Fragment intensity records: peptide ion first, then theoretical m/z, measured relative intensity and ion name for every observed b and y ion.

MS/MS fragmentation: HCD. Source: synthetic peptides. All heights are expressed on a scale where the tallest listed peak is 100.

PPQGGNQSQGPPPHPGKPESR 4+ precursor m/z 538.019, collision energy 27
195.1128 = 3 = b2
262.1510 = 4 = y2
385.7114 = 5 = y7^2
400.2158 = 8 = y11^3
419.2229 = 6 = y12^3
488.2463 = 5 = y4
502.7672 = 3 = y9^2
551.2936 = 26 = y10^2
599.8200 = 47 = y11^2
628.3307 = 100 = y12^2
679.3158 = 23 = b7
692.3600 = 30 = y13^2
735.8760 = 14 = y14^2
766.3478 = 7 = b8
770.4155 = 6 = y7
894.4064 = 7 = b9

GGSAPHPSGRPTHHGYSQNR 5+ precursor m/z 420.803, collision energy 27
115.0502 = 11 = b2
175.1190 = 6 = y1
202.0822 = 4 = b3
431.2017 = 18 = y7^2
499.5749 = 8 = y13^3
504.2525 = 23 = y4
531.9258 = 100 = y14^3
532.9186 = 8 = b16^3
577.6121 = 14 = y15^3
609.9631 = 14 = y16^3
667.3158 = 9 = y5
724.3373 = 14 = y6
748.8587 = 8 = y13^2
797.3851 = 43 = y14^2

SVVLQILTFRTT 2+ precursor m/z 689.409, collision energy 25
120.0655 = 9 = y1
187.1077 = 44 = b2
221.1132 = 19 = y2
286.1761 = 94 = b3
377.2143 = 37 = y3
399.2602 = 42 = b4
490.2822 = 8 = y8^2
524.2827 = 41 = y4
527.3188 = 27 = b5
546.8242 = 10 = y9^2
579.3557 = 24 = b10^2
596.3585 = 8 = y10^2
625.3304 = 80 = y5
629.8795 = 13 = b11^2
640.4028 = 39 = b6
738.4145 = 100 = y6
753.4869 = 14 = b7
851.4985 = 74 = y7
854.5346 = 6 = b8
979.5571 = 67 = y8
1092.6411 = 42 = y9
1157.7041 = 16 = b10
1191.7096 = 24 = y10

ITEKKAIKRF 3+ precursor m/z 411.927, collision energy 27
215.1390 = 3 = b2
282.1868 = 1 = y4^2
317.7054 = 1 = y5^2
322.1874 = 1 = y2
336.2080 = 1 = b6^2
381.7529 = 2 = y6^2
392.7500 = 1 = b7^2
445.8004 = 11 = y7^2
450.2823 = 3 = y3
456.7975 = 1 = b8^2
510.3217 = 17 = y8^2
534.8480 = 1 = b9^2
560.8455 = 100 = y9^2
563.3664 = 3 = y4
600.3715 = 1 = b5
634.4035 = 8 = y5
671.4086 = 1 = b6
762.4985 = 6 = y6
890.5934 = 1 = y7